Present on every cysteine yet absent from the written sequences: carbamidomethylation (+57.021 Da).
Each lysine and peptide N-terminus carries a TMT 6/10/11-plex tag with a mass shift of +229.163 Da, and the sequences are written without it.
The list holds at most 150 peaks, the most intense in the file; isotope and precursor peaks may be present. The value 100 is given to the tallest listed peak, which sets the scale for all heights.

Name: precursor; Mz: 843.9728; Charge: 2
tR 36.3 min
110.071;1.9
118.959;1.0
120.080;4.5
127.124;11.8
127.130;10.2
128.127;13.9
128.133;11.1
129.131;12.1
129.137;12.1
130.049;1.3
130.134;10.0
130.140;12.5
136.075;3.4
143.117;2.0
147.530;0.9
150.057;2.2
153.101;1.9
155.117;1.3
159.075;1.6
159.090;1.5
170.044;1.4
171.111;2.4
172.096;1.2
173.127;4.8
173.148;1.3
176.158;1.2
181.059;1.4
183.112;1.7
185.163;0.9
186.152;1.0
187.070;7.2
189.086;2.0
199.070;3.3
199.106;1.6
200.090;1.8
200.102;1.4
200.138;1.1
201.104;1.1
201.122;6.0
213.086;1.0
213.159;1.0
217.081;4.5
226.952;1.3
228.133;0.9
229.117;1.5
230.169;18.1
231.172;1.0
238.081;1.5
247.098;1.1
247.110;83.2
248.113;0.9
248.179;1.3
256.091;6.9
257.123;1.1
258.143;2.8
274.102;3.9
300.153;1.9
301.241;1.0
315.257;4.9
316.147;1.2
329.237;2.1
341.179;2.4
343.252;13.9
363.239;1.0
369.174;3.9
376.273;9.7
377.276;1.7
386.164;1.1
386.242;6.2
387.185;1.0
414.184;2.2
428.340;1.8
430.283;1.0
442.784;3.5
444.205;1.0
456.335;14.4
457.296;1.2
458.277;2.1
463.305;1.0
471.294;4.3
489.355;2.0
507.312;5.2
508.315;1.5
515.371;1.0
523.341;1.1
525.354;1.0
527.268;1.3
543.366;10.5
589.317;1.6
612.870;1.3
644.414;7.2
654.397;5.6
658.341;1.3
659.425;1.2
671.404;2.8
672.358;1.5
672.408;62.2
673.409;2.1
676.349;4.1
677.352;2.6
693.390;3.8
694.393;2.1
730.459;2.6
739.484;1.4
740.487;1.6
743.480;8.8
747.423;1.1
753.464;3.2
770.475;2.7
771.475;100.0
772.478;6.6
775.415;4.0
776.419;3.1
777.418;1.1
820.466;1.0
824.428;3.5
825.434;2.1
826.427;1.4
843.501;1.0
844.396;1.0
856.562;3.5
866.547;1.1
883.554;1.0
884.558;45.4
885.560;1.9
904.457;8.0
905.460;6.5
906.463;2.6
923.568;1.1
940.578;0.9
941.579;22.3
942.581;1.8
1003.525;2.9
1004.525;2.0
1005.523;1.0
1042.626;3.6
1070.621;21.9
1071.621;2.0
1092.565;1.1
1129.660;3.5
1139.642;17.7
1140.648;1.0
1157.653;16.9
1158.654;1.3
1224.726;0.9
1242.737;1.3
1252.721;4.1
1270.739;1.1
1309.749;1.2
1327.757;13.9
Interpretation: LISEVIGESLGIPM
Est. probability: 99%
Chemical formula: C73[13C]4H132N15[15N]O23S
Theoretical neutral mass: 1685.9476 Da
Error: -9.8 ppm
Share of listed intensity explained: 79%
Bond coverage: 13 of 13
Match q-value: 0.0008
Measured neutral mass: 1685.931 Da
Termini: one end was not made by the enzyme
Residues the ladder does not order: none
Peak assignments: 127.124 reporter ion, 127.130 reporter ion, 128.127 reporter ion, 128.133 reporter ion, 129.131 reporter ion, 129.137 reporter ion, 130.134 reporter ion, 130.140 reporter ion, 143.117 int(IG-28), 150.057 y1, 159.075 int(GE-28), 171.111 int(IG), 173.127 int(IS-28), 183.112 int(IS-18), 185.163 int(VI-28), 187.070 int(GE), 189.086 int(SE-28), 199.070 int(SE-18), 201.122 int(IS), 213.159 int(VI), 217.081 int(SE), 229.117 int(EV), 230.169 whole tag, 231.172 whole tag iso1, 247.110 y2, 248.113 y2 iso1, 256.091 int(GES-18), 258.143 int(SLG), 274.102 int(GES), 300.153 int(IGE), 315.257 a1, 316.147 int(SEV), 343.252 b1, 387.185 int(IGES), 428.340 a2, 456.335 b2, 515.371 a3, 525.354 b3-18, 543.366 b3, 644.414 a4, 654.397 b4-18, 672.408 b4, 673.409 b4 iso1, 743.480 a5, 753.464 b5-18, 771.475 b5, 772.478 b5 iso1, 856.562 a6, 866.547 b6-18, 884.558 b6, 885.560 b6 iso1, 923.568 b7-18, 941.579 b7, 942.581 b7 iso1, 1042.626 a8, 1070.621 b8, 1071.621 b8 iso1, 1129.660 a9, 1139.642 b9-18, 1140.648 b9-18 iso1, 1157.653 b9, 1158.654 b9 iso1, 1242.737 a10, 1252.721 b10-18, 1270.739 b10, 1309.749 b11-18, 1327.757 b11

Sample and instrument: The proteins had been digested by trypsin. Acquired with HCD fragmentation.